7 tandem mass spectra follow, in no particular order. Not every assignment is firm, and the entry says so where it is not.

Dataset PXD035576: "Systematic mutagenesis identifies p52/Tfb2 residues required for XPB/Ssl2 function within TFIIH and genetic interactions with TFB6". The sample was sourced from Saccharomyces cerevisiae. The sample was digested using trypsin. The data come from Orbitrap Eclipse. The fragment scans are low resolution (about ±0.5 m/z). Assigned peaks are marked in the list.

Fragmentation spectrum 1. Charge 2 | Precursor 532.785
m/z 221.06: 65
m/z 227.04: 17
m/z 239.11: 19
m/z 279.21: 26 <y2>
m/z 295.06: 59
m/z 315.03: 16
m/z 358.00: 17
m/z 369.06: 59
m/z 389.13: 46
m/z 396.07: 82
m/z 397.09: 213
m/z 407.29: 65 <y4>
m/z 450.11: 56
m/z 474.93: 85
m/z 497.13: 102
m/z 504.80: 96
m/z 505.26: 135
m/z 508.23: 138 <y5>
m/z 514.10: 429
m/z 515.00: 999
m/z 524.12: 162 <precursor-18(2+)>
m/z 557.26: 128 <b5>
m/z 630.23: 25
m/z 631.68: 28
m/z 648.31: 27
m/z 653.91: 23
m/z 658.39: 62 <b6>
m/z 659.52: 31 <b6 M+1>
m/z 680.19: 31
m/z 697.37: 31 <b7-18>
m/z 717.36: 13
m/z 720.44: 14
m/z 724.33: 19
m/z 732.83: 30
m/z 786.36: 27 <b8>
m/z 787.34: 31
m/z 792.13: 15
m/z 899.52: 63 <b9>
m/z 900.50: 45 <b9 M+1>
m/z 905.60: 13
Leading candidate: SLENLTGALF
How sure: fairly confident
Close rivals: none close
PTMs: none
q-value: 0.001
Order not fixed by the main ion series: S1-L5, G7-A8

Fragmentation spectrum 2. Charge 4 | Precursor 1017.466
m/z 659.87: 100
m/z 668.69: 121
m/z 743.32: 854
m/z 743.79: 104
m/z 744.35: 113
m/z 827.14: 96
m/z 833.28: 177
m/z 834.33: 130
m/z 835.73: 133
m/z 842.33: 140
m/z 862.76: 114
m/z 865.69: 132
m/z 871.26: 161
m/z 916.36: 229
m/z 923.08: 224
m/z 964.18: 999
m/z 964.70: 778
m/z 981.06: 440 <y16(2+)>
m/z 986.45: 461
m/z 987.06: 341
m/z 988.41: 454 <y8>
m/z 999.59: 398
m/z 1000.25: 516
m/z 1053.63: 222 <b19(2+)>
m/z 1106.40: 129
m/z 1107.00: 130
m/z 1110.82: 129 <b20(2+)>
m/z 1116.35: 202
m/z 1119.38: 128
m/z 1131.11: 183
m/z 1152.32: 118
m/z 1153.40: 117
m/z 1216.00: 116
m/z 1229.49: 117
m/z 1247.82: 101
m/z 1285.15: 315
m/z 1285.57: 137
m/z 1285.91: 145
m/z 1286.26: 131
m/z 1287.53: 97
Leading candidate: AELELLMDDDDDTETQGTINNKAHFNM[+15.9949]NEILRSEK at M+1
How sure: doubtful
Close rivals: AELELLMDDDDDTETQ[+0.9840]GTINNKAHFNM[+15.9949]NEILRSEK (doubtful); AELELLM[+15.9949]DDDDDTETQGTINNKAHFNMNEILRSEK at M+1 (doubtful)

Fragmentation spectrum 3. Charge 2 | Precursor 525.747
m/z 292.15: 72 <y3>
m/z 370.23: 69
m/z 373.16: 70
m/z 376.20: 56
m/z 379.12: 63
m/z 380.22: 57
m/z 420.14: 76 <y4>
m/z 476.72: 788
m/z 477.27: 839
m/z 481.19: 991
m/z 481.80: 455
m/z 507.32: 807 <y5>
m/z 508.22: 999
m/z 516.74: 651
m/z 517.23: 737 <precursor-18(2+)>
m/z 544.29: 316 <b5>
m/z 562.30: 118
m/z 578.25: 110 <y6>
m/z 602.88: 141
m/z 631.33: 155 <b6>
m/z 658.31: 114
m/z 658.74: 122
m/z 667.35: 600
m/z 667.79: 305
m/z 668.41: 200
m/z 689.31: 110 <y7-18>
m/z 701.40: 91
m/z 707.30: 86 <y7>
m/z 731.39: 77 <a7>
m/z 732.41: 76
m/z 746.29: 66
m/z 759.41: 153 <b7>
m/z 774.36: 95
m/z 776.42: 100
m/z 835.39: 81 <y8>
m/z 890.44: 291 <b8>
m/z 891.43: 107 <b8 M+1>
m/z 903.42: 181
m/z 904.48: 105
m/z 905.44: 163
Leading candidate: SKQEASQMAA
How sure: confident
Close rivals: none close
PTMs: none
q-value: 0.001
Order not fixed by the main ion series: S1-K2

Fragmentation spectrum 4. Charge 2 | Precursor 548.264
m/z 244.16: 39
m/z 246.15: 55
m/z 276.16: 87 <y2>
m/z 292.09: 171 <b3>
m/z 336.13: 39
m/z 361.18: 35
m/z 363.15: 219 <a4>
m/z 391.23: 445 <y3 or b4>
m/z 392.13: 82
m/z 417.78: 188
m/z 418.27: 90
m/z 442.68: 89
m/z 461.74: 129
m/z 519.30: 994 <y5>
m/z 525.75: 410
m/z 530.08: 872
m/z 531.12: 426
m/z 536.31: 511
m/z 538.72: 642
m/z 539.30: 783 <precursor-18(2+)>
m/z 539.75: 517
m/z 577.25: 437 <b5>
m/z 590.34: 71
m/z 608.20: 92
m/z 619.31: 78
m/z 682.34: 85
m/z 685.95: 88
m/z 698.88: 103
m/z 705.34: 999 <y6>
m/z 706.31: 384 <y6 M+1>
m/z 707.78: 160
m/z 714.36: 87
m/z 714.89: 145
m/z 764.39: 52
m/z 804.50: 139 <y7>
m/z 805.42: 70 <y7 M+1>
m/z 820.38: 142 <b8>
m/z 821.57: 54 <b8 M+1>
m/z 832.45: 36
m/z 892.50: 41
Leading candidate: AGYVWGADTR
How sure: confident
Close rivals: none close
PTMs: none
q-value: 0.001
Order not fixed by the main ion series: A1-Y3, G6-D8, T9-R10

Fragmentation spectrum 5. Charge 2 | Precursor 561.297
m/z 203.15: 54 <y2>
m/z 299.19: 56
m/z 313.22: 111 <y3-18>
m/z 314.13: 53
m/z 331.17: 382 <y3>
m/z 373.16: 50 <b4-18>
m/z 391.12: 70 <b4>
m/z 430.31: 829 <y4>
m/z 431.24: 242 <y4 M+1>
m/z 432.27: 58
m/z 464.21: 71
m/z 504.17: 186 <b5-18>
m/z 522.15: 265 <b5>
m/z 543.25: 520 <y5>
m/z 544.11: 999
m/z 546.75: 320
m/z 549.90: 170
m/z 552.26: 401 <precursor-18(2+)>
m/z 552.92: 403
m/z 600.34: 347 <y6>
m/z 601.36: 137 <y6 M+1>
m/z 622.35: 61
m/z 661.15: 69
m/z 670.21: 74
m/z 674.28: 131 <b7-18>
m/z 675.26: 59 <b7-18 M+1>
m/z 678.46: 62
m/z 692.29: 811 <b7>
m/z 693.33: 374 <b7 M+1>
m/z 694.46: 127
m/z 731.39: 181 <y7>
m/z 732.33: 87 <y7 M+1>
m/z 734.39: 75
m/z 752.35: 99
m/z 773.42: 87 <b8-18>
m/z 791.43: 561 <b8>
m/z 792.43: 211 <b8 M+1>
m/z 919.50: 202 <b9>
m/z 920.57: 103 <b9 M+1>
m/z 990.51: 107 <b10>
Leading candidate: STTTMGLVQAL
How sure: confident
Close rivals: none close
PTMs: none
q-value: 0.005
Order not fixed by the main ion series: S1-T4

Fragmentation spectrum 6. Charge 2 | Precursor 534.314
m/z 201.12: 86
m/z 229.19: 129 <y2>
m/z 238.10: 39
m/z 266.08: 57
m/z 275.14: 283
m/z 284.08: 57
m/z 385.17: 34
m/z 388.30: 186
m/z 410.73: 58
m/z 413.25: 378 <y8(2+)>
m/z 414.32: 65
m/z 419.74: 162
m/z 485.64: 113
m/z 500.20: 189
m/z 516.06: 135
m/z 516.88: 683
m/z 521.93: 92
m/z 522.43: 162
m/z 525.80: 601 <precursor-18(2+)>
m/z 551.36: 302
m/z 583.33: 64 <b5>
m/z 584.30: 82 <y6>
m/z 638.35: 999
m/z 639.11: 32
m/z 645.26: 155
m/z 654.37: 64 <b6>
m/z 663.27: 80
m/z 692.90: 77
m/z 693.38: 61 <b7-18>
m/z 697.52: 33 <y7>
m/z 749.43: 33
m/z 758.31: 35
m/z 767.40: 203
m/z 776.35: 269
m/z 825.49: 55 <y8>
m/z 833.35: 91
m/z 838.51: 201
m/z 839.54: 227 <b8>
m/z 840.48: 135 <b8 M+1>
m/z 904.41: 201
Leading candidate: NQQIVAGKPL
How sure: confident
Close rivals: none close
PTMs: none
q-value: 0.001
Order not fixed by the main ion series: N1-Q2, G7-K8, P9-L10

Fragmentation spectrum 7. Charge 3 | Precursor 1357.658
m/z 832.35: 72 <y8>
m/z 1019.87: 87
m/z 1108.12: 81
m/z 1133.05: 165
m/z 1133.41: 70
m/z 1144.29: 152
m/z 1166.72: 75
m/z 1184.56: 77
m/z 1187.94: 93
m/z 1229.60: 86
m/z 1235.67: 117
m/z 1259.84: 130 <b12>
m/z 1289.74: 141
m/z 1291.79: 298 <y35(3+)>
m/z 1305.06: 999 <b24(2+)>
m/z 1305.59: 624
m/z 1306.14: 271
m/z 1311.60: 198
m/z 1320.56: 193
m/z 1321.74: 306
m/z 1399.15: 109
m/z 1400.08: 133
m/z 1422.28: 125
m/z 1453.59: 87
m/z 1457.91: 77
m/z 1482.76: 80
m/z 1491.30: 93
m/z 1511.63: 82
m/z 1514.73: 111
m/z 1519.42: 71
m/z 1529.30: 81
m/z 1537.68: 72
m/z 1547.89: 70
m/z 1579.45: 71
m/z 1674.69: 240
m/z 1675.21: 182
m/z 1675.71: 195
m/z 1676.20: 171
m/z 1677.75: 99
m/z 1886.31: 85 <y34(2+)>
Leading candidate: TPTDALM[+15.9949]ANSIKNSNNSSHRLLNLEEEDQIMSGSLPK
How sure: doubtful
Close rivals: IAM[+15.9949]TFPYDSHVKFPAFIWQTWSNDEGPERVQDIK at M+2 (doubtful); IAM[+15.9949]TFPYDSHVKFPAFIWQTWSN[+0.9840]DEGPERVQDIK at M+1 (doubtful); IAMTFPYDSHVKFPAFIW[+15.9949]QTWSNDEGPERVQDIK at M+2 (doubtful)